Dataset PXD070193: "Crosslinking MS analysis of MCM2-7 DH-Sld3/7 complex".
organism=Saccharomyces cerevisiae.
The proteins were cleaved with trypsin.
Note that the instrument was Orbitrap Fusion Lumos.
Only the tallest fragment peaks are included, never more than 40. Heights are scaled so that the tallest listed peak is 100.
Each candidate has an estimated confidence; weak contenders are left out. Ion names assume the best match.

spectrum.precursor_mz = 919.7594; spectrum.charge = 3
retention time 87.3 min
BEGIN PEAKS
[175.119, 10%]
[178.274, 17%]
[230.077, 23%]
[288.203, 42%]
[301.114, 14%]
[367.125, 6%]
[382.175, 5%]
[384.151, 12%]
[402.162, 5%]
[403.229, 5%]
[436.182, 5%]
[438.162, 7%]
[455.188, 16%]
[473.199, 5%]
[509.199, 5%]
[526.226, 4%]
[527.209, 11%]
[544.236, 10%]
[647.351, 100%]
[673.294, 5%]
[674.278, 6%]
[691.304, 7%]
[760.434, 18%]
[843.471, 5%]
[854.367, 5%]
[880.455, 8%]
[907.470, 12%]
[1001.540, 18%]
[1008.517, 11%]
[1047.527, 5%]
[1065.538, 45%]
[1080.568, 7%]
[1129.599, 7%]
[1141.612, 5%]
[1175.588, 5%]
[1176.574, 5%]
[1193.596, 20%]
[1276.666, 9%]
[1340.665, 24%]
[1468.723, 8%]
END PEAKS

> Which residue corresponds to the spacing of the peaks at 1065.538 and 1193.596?
Spacing 128.058 -> glutamine (Q), residue mass 128.059.

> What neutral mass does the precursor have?
2756.256 Da [(m/z − 1.00728) × 3].

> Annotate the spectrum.
y1: 175.119
y2: 288.203
y3: 403.229
y5: 647.351
y6: 760.434
y7: 907.470
y8: 1008.517
y9: 1065.538
y10: 1193.596
y11: 1340.665
y12: 1468.723
b2: 230.077
b3: 301.114
b4: 402.162
b5: 473.199
b6: 544.236
b7: 691.304
b8: 854.367
y7-CH4SO: 843.471
y9-CH4SO: 1001.540
y9-H2O: 1047.527
y10-CH4SO: 1129.599
y10-H2O: 1175.588
y10-NH3: 1176.574
y11-CH4SO: 1276.666
b4-H2O: 384.151
b5-H2O: 455.188
b6-H2O: 526.226
b6-NH3: 527.209
b7-H2O: 673.294
b7-NH3: 674.278
internal-AFY: 382.175
internal-YASN: 436.182

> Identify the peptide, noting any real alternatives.
DNATAAFYASNYQFQGTM[Oxidation]IPFDLR 0.99

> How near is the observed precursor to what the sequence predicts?
Calculated m/z 919.7586 implies an error of +0.8 ppm.